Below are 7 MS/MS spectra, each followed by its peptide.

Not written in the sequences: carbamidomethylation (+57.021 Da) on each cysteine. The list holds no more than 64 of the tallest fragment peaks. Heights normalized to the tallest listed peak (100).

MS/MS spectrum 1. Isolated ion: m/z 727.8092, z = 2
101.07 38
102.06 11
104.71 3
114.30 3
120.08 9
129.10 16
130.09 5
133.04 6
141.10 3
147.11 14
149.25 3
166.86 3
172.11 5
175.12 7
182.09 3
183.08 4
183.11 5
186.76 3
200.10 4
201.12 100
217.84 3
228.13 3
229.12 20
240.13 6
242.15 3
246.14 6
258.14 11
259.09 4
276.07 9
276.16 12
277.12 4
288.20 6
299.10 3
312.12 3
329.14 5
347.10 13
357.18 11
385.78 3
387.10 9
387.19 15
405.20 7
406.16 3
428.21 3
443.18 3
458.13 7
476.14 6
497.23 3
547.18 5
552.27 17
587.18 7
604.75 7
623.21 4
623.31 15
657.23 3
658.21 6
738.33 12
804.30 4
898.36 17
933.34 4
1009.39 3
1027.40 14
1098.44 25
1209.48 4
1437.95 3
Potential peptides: {"DLQAECDAFEEK": "confident, 99%"}
Formula: C60H91N15O25S; Calculated mass: 1453.6031 Da; Cleavages seen: 10 of 11
Ion assignments: y(1) +K (147.11) | y(2) +E (276.16) | y(3) +E (405.20) | y(4) +F (552.27) | y(5) +A (623.31) | y(6) +D (738.33) | y(7) +C (898.36) | y(8) +E (1027.40) | y(9) +A (1098.44) | b(2) +DL (229.12) | b(3) +Q (357.18) | b(4) +A (428.21) | y(1)-H2O (129.10) | y(1)-NH3 (130.09) | y(2)-H2O (258.14) | y(3)-H2O (387.19) | y(8)-H2O (1009.39) | y(10)-NH3 (1209.48) | y(10)-H2O^2 (604.75) | a(2) (201.12) | internal QA-CO (172.11) | internal QA (200.10) | internal LQ (242.15) | internal EE (259.09) | internal CD (276.07) | internal FE (277.12) | internal QAE (329.14) | internal CDA (347.10) | internal FEE (406.16) | internal AECD (476.14) | Imm-Q (101.07) | Imm-E (102.06) | Imm-F (120.08) | Imm-C(cam) (133.04)

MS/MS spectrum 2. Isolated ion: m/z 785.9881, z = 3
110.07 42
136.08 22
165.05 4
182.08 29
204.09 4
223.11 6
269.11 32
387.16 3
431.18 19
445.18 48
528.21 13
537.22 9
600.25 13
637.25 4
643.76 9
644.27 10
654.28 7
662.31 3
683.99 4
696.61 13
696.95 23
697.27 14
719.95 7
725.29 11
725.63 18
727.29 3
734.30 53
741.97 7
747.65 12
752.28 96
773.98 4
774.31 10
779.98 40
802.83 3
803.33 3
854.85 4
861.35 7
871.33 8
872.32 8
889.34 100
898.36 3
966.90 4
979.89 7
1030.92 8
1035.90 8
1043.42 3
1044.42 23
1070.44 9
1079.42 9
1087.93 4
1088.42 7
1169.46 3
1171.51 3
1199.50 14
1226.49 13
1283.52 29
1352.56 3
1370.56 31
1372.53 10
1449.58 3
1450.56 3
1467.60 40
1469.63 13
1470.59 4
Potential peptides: {"DRDYSDHPSGGSYRDSYESY": "confident, 99%"}
Formula: C99H134N28O40; Calculated mass: 2354.9312 Da; Cleavages seen: 13 of 19
Ion assignments: y(1) +Y (182.08) | y(2) +S (269.11) | y(10) (1226.49) | y(11) +G (1283.52) | y(12) +S (1370.56) | y(13) +P (1467.60) | y(13)^2 (734.30) | y(14)^2 +H (802.83) | y(19)^3 (747.65) | b(3) +DRD (387.16) | b(5) +YS (637.25) | b(6) +D (752.28) | b(7) +H (889.34) | b(7)^2 (445.18) | b(9)^2 +PS (537.22) | b(15)^2 (854.85) | b(16)^2 +S (898.36) | b(17)^2 +Y (979.89) | b(18)^2 +E (1044.42) | b(19)^2 +S (1087.93) | y(13)-H2O (1449.58) | y(13)-NH3 (1450.56) | y(13)-H2O^2 (725.29) | b(7)-H2O (871.33) | b(7)-NH3 (872.32) | b(9)-H2O^2 (528.21) | b(18)-NH3^2 (1035.90) | b(19)-NH3^2 (1079.42) | a(7) (861.35) | p-H2O^3 (779.98) | Imm-H (110.07) | Imm-Y (136.08) | b(19)^2 isotope (1088.42)

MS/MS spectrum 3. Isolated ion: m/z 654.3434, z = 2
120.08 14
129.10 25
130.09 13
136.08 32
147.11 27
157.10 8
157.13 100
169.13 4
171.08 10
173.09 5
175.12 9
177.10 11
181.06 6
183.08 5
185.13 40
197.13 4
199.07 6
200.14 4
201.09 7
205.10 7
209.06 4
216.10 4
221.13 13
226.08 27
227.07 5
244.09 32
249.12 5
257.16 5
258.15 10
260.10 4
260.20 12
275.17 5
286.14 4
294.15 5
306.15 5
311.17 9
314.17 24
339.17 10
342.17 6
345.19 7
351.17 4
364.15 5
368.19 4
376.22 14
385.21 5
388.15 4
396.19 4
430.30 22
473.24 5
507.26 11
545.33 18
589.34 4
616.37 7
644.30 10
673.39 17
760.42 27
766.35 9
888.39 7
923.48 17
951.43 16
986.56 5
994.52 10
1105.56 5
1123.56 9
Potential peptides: {"AIEAYSGAN[Deamidated]GILK": "confident, 99%"}
Formula: C58H94N14O20; Calculated mass: 1306.6769 Da; Cleavages seen: 10 of 12
Ion assignments: y(1) +K (147.11) | y(2) +L (260.20) | y(4) +GI (430.30) | y(5) +N[Deamidated] (545.33) | y(6) +A (616.37) | y(7) +G (673.39) | y(8) +S (760.42) | y(9) +Y (923.48) | y(10) +A (994.52) | y(11) +E (1123.56) | b(2) +AI (185.13) | b(3) +E (314.17) | b(4) +A (385.21) | y(1)-H2O (129.10) | y(1)-NH3 (130.09) | y(11)-H2O (1105.56) | a(2) (157.13) | internal EA-CO (173.09) | internal EA-H2O (183.08) | internal EA (201.09) | internal SGA (216.10) | internal GAN[Deamidated] (244.09) | internal N[Deamidated]GI (286.14) | internal EAY (364.15) | Imm-Y (136.08)

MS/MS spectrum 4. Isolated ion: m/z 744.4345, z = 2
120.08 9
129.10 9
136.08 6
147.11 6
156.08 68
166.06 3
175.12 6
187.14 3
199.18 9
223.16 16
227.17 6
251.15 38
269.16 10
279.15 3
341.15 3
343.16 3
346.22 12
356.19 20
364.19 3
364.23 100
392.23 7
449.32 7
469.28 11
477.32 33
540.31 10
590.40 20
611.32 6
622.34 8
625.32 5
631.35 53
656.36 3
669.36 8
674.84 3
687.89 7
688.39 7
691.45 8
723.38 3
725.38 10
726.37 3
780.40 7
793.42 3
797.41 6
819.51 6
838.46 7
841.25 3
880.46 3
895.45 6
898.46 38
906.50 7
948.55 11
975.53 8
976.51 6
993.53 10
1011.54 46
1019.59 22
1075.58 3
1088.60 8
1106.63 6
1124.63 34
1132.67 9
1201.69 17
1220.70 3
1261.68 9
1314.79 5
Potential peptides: {"ILHLLTQEALSIH": "confident, 99%"}
Formula: C68H114N18O19; Calculated mass: 1486.8508 Da; Cleavages seen: 12 of 12
Ion assignments: y(1) +H (156.08) | y(2) +I (269.16) | y(3) +S (356.19) | y(4) +L (469.28) | y(5) +A (540.31) | y(6) +E (669.36) | y(7) +Q (797.41) | y(8) +T (898.46) | y(9) +L (1011.54) | y(10) +L (1124.63) | y(11) +H (1261.68) | y(11)^2 (631.35) | y(12)^2 +L (687.89) | b(2) +IL (227.17) | b(3) +H (364.23) | b(4) +L (477.32) | b(5) +L (590.40) | b(6) +T (691.45) | b(6)^2 (346.22) | b(7) +Q (819.51) | b(8) +E (948.55) | b(9) +A (1019.59) | b(10) +L (1132.67) | y(2)-H2O (251.15) | y(8)-H2O (880.46) | y(9)-H2O (993.53) | y(10)-H2O (1106.63) | y(11)-H2O^2 (622.34) | b(11)-H2O (1201.69) | b(12)-H2O (1314.79) | a(2) (199.18) | a(4) (449.32) | y(12)^2 isotope (688.39)

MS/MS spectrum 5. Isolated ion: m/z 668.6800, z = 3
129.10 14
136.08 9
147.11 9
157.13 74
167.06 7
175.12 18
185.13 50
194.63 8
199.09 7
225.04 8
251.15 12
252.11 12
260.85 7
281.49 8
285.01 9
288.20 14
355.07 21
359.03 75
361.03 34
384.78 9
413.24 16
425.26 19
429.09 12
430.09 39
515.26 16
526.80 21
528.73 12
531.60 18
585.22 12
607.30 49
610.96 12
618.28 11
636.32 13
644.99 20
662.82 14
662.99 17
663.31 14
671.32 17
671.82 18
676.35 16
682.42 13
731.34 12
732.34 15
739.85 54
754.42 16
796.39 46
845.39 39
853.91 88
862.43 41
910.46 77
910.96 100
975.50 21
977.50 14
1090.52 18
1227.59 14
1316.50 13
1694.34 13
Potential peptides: {"ALIDLHNHDLGENHHLR": "confident, 99%"}
Formula: C86H134N30O26; Calculated mass: 2003.0086 Da; Cleavages seen: 14 of 16
Ion assignments: y(1) +R (175.12) | y(2) +L (288.20) | y(3) +H (425.26) | y(5) +NH (676.35) | y(7) +GE (862.43) | y(8) +L (975.50) | y(9) +D (1090.52) | y(10) +H (1227.59) | y(11)^2 +N (671.32) | y(12)^2 +H (739.85) | y(13)^2 +L (796.39) | y(14)^2 +D (853.91) | y(15)^2 +I (910.46) | y(15)^3 (607.30) | y(16)^3 +L (644.99) | b(2) +AL (185.13) | b(4) +ID (413.24) | b(9)^2 (515.26) | y(7)-NH3 (845.39) | y(12)-NH3^2 (731.34) | a(2) (157.13) | p-NH3^3 (662.99) | internal LH (251.15) | internal HN (252.11) | y(11)^2 isotope (671.82) | y(15)^2 isotope (910.96)

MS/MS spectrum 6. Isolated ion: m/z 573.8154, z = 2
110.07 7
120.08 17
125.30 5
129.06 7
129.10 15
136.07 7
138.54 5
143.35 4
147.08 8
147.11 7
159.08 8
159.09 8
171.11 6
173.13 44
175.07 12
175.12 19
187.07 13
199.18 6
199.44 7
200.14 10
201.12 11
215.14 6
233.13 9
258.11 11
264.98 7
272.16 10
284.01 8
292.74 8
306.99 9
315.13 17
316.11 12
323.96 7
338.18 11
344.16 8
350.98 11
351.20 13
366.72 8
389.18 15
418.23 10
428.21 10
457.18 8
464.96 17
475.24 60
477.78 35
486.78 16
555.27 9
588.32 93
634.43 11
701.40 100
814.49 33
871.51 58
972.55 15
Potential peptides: {"SSTGLIIHYR": "confident, 99%"}
Formula: C51H83N15O15; Calculated mass: 1145.6193 Da; Cleavages seen: 8 of 9
Ion assignments: y(1) +R (175.12) | y(2) +Y (338.18) | y(3) +H (475.24) | y(4) +I (588.32) | y(5) +I (701.40) | y(5)^2 (351.20) | y(6) +L (814.49) | y(7) +G (871.51) | y(8) +T (972.55) | y(8)^2 (486.78) | b(2) +SS (175.07) | y(8)-H2O^2 (477.78) | b(3)-H2O (258.11) | b(4)-H2O (315.13) | b(5)-H2O (428.21) | a(2) (147.08) | internal TG (159.08) | internal GL (171.11) | internal TGL (272.16) | Imm-H (110.07) | Imm-Y (136.07)

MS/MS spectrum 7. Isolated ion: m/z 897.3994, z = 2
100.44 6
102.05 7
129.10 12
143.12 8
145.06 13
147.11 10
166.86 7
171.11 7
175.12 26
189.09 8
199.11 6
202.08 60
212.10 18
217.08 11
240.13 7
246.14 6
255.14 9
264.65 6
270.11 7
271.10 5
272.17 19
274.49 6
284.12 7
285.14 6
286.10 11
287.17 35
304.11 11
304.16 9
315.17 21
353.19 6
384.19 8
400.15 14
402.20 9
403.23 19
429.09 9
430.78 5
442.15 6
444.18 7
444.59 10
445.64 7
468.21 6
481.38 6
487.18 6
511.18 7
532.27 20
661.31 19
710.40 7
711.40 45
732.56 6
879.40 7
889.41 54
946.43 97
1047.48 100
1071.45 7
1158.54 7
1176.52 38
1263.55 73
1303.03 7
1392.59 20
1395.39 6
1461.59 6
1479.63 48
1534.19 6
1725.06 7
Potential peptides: {"SGGLSESETGPMEEVER": "confident, 99%"}
Formula: C71H116N20O32S; Calculated mass: 1792.7785 Da; Cleavages seen: 14 of 16
Ion assignments: y(1) +R (175.12) | y(2) +E (304.16) | y(3) +V (403.23) | y(4) +E (532.27) | y(5) +E (661.31) | y(7) +PM (889.41) | y(8) +G (946.43) | y(9) +T (1047.48) | y(10) +E (1176.52) | y(11) +S (1263.55) | y(12) +E (1392.59) | y(13) +S (1479.63) | b(2) +SG (145.06) | b(3) +G (202.08) | b(4) +L (315.17) | b(5) +S (402.20) | b(5)-H2O (384.19) | a(4) (287.17) | internal GL-CO (143.12) | internal GL (171.11) | internal SE-CO (189.09) | internal SE (217.08) | internal SES-H2O (286.10) | internal SES (304.11) | Imm-E (102.05)

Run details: Source species: Homo sapiens. Precursor fragmentation: HCD.